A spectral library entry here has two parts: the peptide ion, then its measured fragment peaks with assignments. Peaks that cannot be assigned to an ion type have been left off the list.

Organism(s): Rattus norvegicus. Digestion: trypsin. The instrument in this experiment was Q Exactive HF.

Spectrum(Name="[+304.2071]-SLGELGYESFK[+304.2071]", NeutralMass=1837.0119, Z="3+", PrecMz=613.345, msms={120.081: (37, "immonium F"), 136.076: (86, "immonium Y"), 187.071: (3, "internal GE"), 193.097: (14, "internal GY-CO"), 221.092: (6, "internal GY"), 265.119: (5, "internal YE-CO"), 293.114: (5, "internal YE"), 305.215: (14, "tag ion"), 392.247: (9, "b1"), 451.320: (73, "y1"), 505.331: (12, "b2"), 562.353: (21, "b3"), 598.389: (31, "y2"), 663.400: (7, "a4"), 685.421: (47, "y3"), 691.395: (100, "b4"), 776.483: (5, "a5"), 796.453: (9, "y4-H2O"), 804.479: (27, "b5"), 814.463: (7, "y4"), 861.500: (38, "b6"), 1024.564: (6, "b7"), 1034.548: (3, "y6")})
ID confidence: confident

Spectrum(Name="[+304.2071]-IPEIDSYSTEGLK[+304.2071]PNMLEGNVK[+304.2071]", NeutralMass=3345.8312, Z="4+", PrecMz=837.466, msms={136.076: (77, "immonium Y"), 212.103: (24, "internal PN"), 305.215: (32, "tag ion"), 343.144: (17, "internal PNM"), 390.304: (12, "a1"), 418.299: (100, "b1"), 451.320: (91, "y1"), 455.216: (19, "internal PEID"), 550.389: (19, "y2"), 585.270: (6, "internal PNMLE"), 603.415: (29, "internal GLK[+304.2071]"), 644.395: (56, "b3"), 664.432: (13, "y3"), 721.454: (46, "y4"), 732.460: (14, "internal EGLK[+304.2071]"), 757.479: (34, "b4"), 850.496: (31, "y5"), 872.506: (46, "b5"), 941.527: (55, "b6-H2O"), 959.538: (54, "b6"), 963.581: (12, "y6"), 1104.593: (20, "b7-H2O"), 1122.602: (23, "b7"), 1191.625: (13, "b8-H2O"), 1209.636: (14, "b8"), 1288.693: (11, "y9-NH3"), 1292.671: (7, "b9-H2O"), 1305.718: (49, "y9"), 1738.019: (29, "y10"), 1851.104: (8, "y11"), 1890.098: (11, "y12-H2O"), 1908.125: (32, "y12"), 2024.122: (7, "b13-H2O")})
ID confidence: confident

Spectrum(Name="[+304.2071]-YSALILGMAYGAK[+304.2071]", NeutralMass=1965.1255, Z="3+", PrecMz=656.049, msms={136.076: (13, "immonium Y"), 161.074: (2, "internal GM-CO"), 171.113: (2, "internal LG"), 189.069: (2, "internal GM"), 199.181: (2, "internal LI-CO"), 221.092: (2, "internal YG"), 227.175: (2, "internal LI"), 260.107: (2, "internal GMA"), 284.197: (3, "internal ILG"), 292.129: (2, "internal AYG"), 302.153: (2, "internal LGM"), 305.214: (4, "tag ion"), 451.320: (25, "y1"), 468.278: (3, "b1"), 522.357: (15, "y2"), 555.310: (3, "b2"), 579.379: (47, "y3"), 598.353: (1, "a3"), 608.337: (4, "b3-H2O"), 626.347: (27, "b3"), 711.437: (4, "a4"), 721.420: (1, "b4-H2O"), 739.431: (100, "b4"), 742.442: (31, "y4"), 796.453: (1, "y5-NH3"), 813.479: (11, "y5"), 824.520: (4, "a5"), 852.515: (84, "b5"), 937.604: (1, "a6"), 944.521: (2, "y6"), 965.599: (20, "b6"), 994.626: (6, "a7"), 1001.541: (5, "y7"), 1022.621: (44, "b7"), 1114.624: (1, "y8"), 1153.664: (2, "b8"), 1224.699: (2, "b9")})
ID confidence: confident